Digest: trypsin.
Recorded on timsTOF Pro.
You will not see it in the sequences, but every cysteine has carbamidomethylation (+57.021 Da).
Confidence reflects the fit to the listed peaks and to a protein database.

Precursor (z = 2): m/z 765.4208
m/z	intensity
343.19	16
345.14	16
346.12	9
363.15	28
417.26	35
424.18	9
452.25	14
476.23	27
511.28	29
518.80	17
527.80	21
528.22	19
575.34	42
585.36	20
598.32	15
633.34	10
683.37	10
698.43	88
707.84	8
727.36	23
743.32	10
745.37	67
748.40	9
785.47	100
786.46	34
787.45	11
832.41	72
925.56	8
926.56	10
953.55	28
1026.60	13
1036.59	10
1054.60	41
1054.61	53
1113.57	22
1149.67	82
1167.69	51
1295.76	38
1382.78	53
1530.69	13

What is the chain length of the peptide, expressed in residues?
14 amino acid residues.

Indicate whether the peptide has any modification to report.
Nope.

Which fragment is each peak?
| m/z | ion |
|---|---|
| 363.15 | y3 +QSE |
| 476.23 | y4 +L |
| 745.37 | y7 +PAT |
| 832.41 | y8 +S |
| 1113.57 | y11 +PAL |
| 417.26 | b3 +RFL |
| 585.36 | b5 +PA |
| 698.43 | b6 +L |
| 785.47 | b7 +S |
| 953.55 | b9 +PA |
| 1054.61 | b10 +T |
| 527.80 | b10++ |
| 1167.69 | b11 +L |
| 1295.76 | b12 +Q |
| 1382.78 | b13 +S |
| 345.14 | y3-H2O |
| 346.12 | y3-NH3 |
| 727.36 | y7-H2O |
| 1036.59 | b10-H2O |
| 518.80 | b10-H2O++ |
| 1149.67 | b11-H2O |
| 575.34 | b11-H2O++ |
| 683.37 | b13-NH3++ |
| 925.56 | a9 |
| 1026.60 | a10 |
| 343.19 | int. TLQ |
| 511.28 | int. PATLQ |
| 598.32 | int. PATLQS |

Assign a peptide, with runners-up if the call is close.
{"RFLPALSPATLQSE": "99%"}

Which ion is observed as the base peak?
What appears at m/z 785.47 is b7, namely the first 7 residues (RFLPALS), charge 1+.

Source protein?
Large ribosomal subunit protein bL28 (rpmB, B8H0R5), residues 28 to 41.